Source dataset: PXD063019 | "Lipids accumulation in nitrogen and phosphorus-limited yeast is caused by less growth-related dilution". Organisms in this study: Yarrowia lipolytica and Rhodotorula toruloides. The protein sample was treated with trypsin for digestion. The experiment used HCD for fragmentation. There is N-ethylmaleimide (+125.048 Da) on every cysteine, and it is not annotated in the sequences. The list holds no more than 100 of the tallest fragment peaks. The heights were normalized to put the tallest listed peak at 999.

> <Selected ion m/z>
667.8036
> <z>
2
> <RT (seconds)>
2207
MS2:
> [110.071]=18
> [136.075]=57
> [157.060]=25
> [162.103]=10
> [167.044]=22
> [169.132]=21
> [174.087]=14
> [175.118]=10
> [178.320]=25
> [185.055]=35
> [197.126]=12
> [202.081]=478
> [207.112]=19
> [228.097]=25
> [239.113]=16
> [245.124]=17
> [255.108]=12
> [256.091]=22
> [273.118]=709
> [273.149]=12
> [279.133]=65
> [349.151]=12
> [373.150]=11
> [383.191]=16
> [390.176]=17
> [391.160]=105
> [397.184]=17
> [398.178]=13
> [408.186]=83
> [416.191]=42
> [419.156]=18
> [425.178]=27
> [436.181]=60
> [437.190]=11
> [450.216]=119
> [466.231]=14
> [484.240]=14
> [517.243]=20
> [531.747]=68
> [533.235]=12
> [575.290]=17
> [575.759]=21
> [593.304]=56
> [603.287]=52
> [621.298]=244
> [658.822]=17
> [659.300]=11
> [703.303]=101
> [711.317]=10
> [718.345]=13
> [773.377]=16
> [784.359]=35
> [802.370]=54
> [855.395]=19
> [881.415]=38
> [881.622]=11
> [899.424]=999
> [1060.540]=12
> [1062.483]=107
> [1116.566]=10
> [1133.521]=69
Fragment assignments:
110.071	H immonium
136.075	Y immonium
169.132	internal-PV-CO
174.087	a2
185.055	b2-NH3
197.126	internal-PV
202.081	b2
239.113	internal-TH
245.124	a3
255.108	b3-H2O
256.091	b3-NH3
273.118	b3
279.133	y2
349.151	internal-NAY
383.191	internal-PVGE
398.178	y3-H2O
408.186	a4
416.191	y3
419.156	b4-NH3
425.178	internal-GETH
436.181	b4
450.216	y8++
484.240	internal-PVGET
517.243	y4
531.747	y9++
533.235	b5
621.298	internal-PVGETH
703.303	y6
784.359	y7-H2O
802.370	y7
881.415	y8-H2O
899.424	y8
1062.483	y9
1133.521	y10
Best candidate: SNAYPVGETHPY
P(correct): 99%
Also possible: nothing close
Modified residues: none
Theoretical neutral mass: 1333.5939 Da
Mass error: -0.9 ppm
Bond coverage: 8 of 11
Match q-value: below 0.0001
Precursor neutral mass: 1333.593 Da
Specificity: one end was not made by the enzyme